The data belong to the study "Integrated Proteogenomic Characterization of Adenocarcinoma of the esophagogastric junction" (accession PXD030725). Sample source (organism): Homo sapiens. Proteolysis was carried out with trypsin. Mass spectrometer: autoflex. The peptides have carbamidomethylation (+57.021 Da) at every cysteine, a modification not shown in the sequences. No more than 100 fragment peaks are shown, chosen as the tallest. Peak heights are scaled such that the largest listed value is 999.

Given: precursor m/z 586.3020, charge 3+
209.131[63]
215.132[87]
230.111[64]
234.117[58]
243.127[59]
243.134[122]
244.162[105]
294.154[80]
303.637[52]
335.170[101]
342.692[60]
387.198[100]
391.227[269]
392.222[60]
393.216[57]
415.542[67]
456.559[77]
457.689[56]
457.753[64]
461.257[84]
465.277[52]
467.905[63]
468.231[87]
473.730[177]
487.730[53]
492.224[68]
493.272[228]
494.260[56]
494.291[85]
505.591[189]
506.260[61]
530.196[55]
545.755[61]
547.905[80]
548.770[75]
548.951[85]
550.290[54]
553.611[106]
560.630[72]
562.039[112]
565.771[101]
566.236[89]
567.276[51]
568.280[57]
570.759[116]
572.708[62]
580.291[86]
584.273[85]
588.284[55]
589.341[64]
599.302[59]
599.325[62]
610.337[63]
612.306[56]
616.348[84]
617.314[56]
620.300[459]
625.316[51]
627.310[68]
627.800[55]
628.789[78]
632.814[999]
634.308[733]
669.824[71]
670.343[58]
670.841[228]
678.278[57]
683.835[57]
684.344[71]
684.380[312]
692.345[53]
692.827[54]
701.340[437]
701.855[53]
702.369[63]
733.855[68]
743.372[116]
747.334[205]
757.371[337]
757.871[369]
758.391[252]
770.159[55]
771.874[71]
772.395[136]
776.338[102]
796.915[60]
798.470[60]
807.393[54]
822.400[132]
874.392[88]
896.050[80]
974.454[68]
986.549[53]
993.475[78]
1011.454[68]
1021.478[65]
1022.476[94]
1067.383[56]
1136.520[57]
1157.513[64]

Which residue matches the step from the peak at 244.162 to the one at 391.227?
A gap of 147.065 fits phenylalanine (F), residue mass 147.068.

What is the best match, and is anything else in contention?
LEIHPCSHVGHVFPK (confidence 0.99)

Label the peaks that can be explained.
244.162 y(2) | 391.227 y(3) | 684.380 y(6) | 342.692 y(6)++ | 392.222 y(7)++ | 632.814 y(11)++ | 701.340 y(12)++ | 757.871 y(13)++ | 505.591 y(13)+++ | 822.400 y(14)++ | 243.134 b(2) | 493.272 b(4) | 974.454 b(8) | 487.730 b(8)++ | 565.771 b(10)++ | 634.308 b(11)++ | 683.835 b(12)++ | 757.371 b(13)++ | 610.337 y(5)-NH3 | 692.345 y(12)-H2O++ | 692.827 y(12)-NH3++ | 465.277 a(4) | 580.291 parent-H2O+++ | 294.154 int HVG